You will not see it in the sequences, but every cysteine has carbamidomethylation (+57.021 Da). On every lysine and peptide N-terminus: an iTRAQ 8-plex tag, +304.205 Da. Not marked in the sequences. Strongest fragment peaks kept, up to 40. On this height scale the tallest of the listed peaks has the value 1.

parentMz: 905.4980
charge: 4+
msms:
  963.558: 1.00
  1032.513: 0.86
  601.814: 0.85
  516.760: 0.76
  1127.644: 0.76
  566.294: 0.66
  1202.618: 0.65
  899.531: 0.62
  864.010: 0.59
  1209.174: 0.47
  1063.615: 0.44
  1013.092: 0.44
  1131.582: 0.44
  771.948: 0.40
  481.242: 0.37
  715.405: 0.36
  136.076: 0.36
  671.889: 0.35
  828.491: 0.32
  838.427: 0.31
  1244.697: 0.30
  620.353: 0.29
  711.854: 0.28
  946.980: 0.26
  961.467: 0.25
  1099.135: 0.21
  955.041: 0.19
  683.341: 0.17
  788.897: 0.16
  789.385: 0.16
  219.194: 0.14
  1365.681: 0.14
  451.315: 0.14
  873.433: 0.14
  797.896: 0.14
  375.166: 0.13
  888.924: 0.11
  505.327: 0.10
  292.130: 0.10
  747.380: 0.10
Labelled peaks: 451.32 y(1) +K | 671.89 y(7)^2+ | 715.41 y(8)^2+ +S | 771.95 y(9)^2+ +L | 828.49 y(10)^2+ +I | 864.01 y(11)^2+ +A | 899.53 y(12)^2+ +A | 963.56 y(13)^2+ +Q | 1013.09 y(14)^2+ +V | 1063.62 y(15)^2+ +T | 1099.14 y(16)^2+ +A | 1127.64 y(17)^2+ +G | 1209.17 y(18)^2+ +Y | 1244.70 y(19)^2+ +A | 505.33 b(2) +SI | 620.35 b(3) +N[Deamidated] | 961.47 b(6) +PDE | 1032.51 b(7) +A | 1131.58 b(8) +V | 1202.62 b(9) +A | 1365.68 b(10) +Y | 955.04 y(13)-NH3^2+ | 292.13 int. AYG | 136.08 Y immonium
Candidate sequences:
- SIN[Deamidated]PDEAVAYGATVQAAILSGADKSEK [0.98]
Theoretical neutral mass: 3617.9556 Da
Precursor mass error: +2.0 ppm
Share of listed intensity explained: 67%
Backbone bonds with an ion: 18 of 26
From protein: Protein heat shock protein Hsp70 (HSP70A, B7FQ84)
Residues: 363-389
Measured neutral mass: 3617.963 Da
Order not fixed by the main ion series: S1-I2, P4-E6, G21-E26

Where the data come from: This sample is of Phaeodactylum tricornutum origin. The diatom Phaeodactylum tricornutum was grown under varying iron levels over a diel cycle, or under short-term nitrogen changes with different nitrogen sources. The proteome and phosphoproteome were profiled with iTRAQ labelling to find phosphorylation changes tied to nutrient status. Recorded for this sample: material: cells. Digest: trypsin. Measurements were performed with LTQ Orbitrap Velos as the instrument.